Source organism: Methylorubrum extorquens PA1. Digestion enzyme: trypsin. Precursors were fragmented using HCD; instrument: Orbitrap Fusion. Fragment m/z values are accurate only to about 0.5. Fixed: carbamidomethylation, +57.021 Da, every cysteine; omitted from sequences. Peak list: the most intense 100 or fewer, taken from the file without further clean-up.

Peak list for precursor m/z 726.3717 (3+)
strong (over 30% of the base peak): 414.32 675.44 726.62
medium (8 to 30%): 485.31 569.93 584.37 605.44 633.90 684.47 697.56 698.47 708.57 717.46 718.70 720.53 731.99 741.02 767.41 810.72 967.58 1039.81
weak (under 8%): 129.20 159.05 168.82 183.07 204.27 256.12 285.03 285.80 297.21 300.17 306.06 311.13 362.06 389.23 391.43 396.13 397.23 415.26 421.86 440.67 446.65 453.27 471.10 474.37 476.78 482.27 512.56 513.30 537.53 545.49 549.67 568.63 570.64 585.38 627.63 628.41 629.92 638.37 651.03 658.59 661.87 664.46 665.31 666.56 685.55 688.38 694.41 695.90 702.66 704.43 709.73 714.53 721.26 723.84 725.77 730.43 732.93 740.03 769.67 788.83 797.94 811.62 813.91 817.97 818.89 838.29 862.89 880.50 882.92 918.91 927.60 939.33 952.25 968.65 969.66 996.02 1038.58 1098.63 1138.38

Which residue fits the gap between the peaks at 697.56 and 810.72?
gap=113.16; residue=leucine or isoleucine (L/I); residue mass=113.08

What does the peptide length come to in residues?
21 residues long.

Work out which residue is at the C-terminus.
K, lysine.

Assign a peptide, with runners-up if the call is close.
1. DAHERPEGMDAGTLIVAPLGK (99%)

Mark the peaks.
{"204.27": "y2", "414.32": "y4", "415.26": "y4 M+1", "453.27": "b4", "485.31": "y5", "569.93": "b10++", "584.37": "y6", "585.38": "y6 M+1", "605.44": "b11++", "633.90": "b12++", "675.44": "b13-H2O++", "684.47": "b13++", "697.56": "y7", "720.53": "p-H2O+++", "731.99": "b14-H2O++", "741.02": "b14++", "810.72": "y8", "811.62": "y8 M+1", "927.60": "y18++", "996.02": "y19++"}